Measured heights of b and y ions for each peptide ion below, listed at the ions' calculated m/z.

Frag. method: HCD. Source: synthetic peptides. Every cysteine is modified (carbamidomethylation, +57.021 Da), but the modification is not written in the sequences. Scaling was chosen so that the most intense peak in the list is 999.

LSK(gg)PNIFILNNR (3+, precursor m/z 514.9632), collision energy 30
175.119, 60 [y1]
201.123, 70 [b2]
289.162, 40 [y2]
327.682, 20 [b5^2+]
384.224, 60 [b6^2+]
388.724, 20 [y6^2+]
403.205, 350 [y3]
443.261, 130 [b3]
457.758, 30 [b7^2+]
514.300, 40 [b8^2+]
516.289, 999 [y4]
540.314, 20 [b4]
550.814, 20 [y9^2+]
629.373, 909 [y5]
654.357, 240 [b5]
671.883, 20 [y10^2+]
715.399, 30 [y11^2+]
767.441, 350 [b6]
776.441, 470 [y6]
889.525, 30 [y7]
914.509, 140 [b7]
1027.594, 20 [b8]
1100.621, 30 [y9]

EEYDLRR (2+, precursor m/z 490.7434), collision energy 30
175.119, 717 [y1]
259.092, 295 [b2]
280.169, 127 [y4^2+]
331.220, 42 [y2]
361.701, 999 [y5^2+]
426.222, 788 [y6^2+]
444.304, 366 [y3]
537.183, 84 [b4]
559.331, 99 [y4]
722.394, 155 [y5]
806.368, 267 [b6]
851.437, 70 [y6]

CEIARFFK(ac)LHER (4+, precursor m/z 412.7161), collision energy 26
175.119, 80 [y1]
221.114, 90 [y3^2+]
277.656, 20 [y4^2+]
290.081, 100 [b2]
304.162, 90 [y2]
362.709, 30 [y5^2+]
392.221, 130 [y8^3+]
415.900, 859 [y9^3+]
436.243, 20 [y6^2+]
441.220, 240 [y3]
453.595, 999 [y10^3+]
496.609, 250 [y11^3+]
509.777, 40 [y7^2+]
554.305, 210 [y4]
587.828, 60 [y8^2+]
623.346, 340 [y9^2+]
679.888, 50 [y10^2+]
724.410, 60 [y5]

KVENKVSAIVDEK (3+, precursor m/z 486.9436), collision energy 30
147.113, 270 [y1]
228.171, 30 [b2]
245.629, 40 [y4^2+]
276.155, 999 [y2]
300.179, 30 [b5^2+]
302.171, 160 [y5^2+]
337.690, 10 [y6^2+]
349.713, 50 [b6^2+]
357.213, 80 [b3]
381.206, 40 [y7^2+]
391.182, 440 [y3]
393.229, 90 [b7^2+]
428.748, 180 [b8^2+]
471.256, 190 [b4]
485.290, 130 [b9^2+]
490.251, 979 [y4]
494.787, 100 [y9^2+]
534.824, 20 [b10^2+]
592.338, 150 [b11^2+]
599.351, 240 [b5]
603.335, 649 [y5]
674.372, 509 [y6]
698.420, 180 [b6]
761.404, 779 [y7]
785.452, 70 [b7]
856.489, 360 [b8]
860.472, 170 [y8]
969.573, 120 [b9]

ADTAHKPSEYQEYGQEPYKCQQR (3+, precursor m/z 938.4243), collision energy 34
175.119, 150 [y1]
187.071, 80 [b2]
288.119, 110 [b3]
303.178, 70 [y2]
359.156, 50 [b4]
431.236, 100 [y3]
469.222, 120 [b9^2+]
490.243, 180 [y7^2+]
496.215, 320 [b5]
591.267, 310 [y4]
614.783, 40 [b11^2+]
624.310, 270 [b6]
647.304, 60 [y10^2+]
679.305, 30 [b12^2+]
719.362, 220 [y5]
721.363, 40 [b7]
728.836, 50 [y11^2+]
789.347, 50 [b14^2+]
793.357, 40 [y12^2+]
882.425, 130 [y6]
937.437, 40 [b9]
979.478, 999 [y7]
1095.481, 200 [y17^2+]
1100.501, 70 [b10]
1108.520, 200 [y8]
1159.529, 80 [y18^2+]
1228.559, 40 [b11]
1236.579, 80 [y9]
1293.600, 290 [y10]
1357.602, 50 [b12]
1456.664, 130 [y11]
1585.706, 50 [y12]
1876.828, 40 [y14]

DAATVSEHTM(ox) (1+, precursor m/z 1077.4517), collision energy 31
267.101, 200 [y2]
404.160, 999 [y3]
533.202, 220 [y4]
620.234, 549 [y5]
719.303, 240 [y6]
811.358, 929 [b8]
912.406, 509 [b9]
962.425, 150 [y9]

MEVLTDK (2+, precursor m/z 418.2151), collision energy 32
147.113, 400 [y1]
261.090, 679 [b2]
262.140, 539 [y2]
360.159, 90 [b3]
363.187, 999 [y3]
476.271, 609 [y4]
575.340, 779 [y5]
704.383, 559 [y6]

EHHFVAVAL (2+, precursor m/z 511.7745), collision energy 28
132.102, 490 [y1]
203.139, 799 [y2]
267.109, 40 [b2]
276.122, 10 [b4^2+]
302.207, 40 [y3]
325.656, 50 [b5^2+]
361.174, 360 [b6^2+]
404.168, 160 [b3]
410.709, 529 [b7^2+]
446.227, 270 [b8^2+]
551.236, 180 [b4]
650.305, 260 [b5]
721.342, 999 [b6]
820.410, 679 [b7]
891.447, 300 [b8]

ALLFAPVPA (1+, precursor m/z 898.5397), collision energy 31
185.128, 100 [b2]
187.108, 999 [y2]
298.213, 270 [b3]
383.229, 100 [y4]
445.281, 110 [b4]
516.318, 100 [b5]
613.371, 50 [b6]
712.439, 40 [b7]